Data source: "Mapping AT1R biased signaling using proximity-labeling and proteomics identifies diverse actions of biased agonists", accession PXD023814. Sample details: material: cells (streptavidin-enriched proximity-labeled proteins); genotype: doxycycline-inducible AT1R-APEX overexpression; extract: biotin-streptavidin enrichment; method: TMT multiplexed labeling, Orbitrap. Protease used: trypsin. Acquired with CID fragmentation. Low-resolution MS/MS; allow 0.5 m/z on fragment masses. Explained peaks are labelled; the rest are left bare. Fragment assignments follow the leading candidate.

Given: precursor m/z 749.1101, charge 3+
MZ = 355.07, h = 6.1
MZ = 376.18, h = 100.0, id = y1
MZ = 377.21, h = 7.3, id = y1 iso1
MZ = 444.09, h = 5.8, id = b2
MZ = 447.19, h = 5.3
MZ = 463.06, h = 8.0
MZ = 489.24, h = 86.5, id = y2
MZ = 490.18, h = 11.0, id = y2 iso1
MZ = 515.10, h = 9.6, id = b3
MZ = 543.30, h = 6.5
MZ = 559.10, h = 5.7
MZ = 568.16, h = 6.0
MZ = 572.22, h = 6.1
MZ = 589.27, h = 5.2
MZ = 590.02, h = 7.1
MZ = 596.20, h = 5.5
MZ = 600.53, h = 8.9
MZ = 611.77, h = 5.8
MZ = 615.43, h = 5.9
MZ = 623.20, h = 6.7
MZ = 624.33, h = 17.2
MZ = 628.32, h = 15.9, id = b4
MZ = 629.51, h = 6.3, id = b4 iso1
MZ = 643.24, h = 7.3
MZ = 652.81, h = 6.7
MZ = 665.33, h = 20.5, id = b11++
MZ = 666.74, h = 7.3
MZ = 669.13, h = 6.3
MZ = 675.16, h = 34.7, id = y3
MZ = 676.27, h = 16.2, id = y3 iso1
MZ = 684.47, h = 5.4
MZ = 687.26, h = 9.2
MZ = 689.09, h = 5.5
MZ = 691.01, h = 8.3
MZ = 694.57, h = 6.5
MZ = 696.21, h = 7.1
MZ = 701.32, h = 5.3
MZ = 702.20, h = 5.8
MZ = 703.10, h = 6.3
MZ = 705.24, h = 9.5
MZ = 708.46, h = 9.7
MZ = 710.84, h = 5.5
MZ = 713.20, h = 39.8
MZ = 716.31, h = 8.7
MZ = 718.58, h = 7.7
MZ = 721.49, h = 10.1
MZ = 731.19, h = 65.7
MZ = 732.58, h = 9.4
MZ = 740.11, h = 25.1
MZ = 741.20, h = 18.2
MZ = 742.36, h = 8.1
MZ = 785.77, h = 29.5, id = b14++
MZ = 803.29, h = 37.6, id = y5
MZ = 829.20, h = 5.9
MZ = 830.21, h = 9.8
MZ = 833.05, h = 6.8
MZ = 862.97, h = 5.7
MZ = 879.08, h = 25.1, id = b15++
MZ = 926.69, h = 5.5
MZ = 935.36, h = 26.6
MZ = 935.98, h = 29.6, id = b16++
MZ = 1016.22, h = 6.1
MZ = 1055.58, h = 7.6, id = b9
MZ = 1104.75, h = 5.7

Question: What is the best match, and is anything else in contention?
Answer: [TMT6plex]-LTALLGSGLNC[Carbamidomethyl]LGAWIK[TMT6plex] - 0.99